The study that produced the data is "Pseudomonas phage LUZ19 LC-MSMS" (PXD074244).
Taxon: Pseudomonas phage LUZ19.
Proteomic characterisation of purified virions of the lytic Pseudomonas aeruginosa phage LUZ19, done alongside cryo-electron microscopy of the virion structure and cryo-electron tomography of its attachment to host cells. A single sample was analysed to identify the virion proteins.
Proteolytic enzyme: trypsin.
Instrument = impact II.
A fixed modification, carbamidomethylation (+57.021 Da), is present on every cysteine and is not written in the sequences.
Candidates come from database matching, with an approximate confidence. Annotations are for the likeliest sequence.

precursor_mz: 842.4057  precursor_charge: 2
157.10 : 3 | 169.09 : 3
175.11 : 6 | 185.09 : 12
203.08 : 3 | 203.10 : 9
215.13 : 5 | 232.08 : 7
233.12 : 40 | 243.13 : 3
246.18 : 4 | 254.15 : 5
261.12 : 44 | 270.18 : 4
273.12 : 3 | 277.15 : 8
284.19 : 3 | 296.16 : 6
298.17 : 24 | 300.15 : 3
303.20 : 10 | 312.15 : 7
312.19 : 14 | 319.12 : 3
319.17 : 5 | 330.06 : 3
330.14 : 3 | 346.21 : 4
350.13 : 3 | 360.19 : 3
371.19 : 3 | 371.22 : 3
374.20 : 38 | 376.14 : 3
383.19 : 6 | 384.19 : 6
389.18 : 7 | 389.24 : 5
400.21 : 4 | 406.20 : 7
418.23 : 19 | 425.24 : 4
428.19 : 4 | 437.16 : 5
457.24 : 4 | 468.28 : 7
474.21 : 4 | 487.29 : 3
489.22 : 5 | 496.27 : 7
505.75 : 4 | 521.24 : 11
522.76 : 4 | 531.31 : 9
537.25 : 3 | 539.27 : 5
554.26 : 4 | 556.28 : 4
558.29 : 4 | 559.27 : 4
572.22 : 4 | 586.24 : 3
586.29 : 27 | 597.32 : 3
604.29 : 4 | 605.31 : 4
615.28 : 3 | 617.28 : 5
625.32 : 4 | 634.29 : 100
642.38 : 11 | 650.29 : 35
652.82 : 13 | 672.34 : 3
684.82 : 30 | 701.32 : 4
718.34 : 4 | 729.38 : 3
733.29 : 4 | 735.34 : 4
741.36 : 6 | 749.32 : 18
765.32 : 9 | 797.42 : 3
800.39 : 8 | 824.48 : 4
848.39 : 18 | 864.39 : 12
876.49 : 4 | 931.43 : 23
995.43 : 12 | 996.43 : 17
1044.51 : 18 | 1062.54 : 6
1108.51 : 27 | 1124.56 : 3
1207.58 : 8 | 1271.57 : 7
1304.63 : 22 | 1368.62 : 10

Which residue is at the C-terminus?
Arginine (R).

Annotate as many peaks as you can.
mz,ion
175.11,a2
203.10,b2
298.17,b3-H2O
312.15,internal VDP
319.17,y3
374.20,internal LPY
389.18,y4-NH3
406.20,y4
521.24,internal PYLM(+15.99)
558.29,b5-H2O
634.29,y6
652.82,y12-CH4SO++
684.82,y12++
735.34,internal PYLM(+15.99)VD
741.36,y13++
749.32,y7
848.39,y8
931.43,y9-CH4SO
995.43,y9
1044.51,y10-CH4SO
1108.51,y10
1207.58,y11-CH4SO
1271.57,y11
1304.63,y12-CH4SO
1368.62,y12

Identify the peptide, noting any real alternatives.
TTLPYLM(+15.99)VDPMSGSR - very high

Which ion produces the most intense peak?
The ion y6 gives the peak at m/z 634.29; it corresponds to the last 6 residues (PMSGSR), charge 1+.

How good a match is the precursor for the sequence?
Calc. m/z 842.4077, error -2.3 ppm.

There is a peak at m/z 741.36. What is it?
The peak at m/z 741.36 comes from y13++, that is, the last 13 residues (LPYLMVDPMSGSR), charge 2+.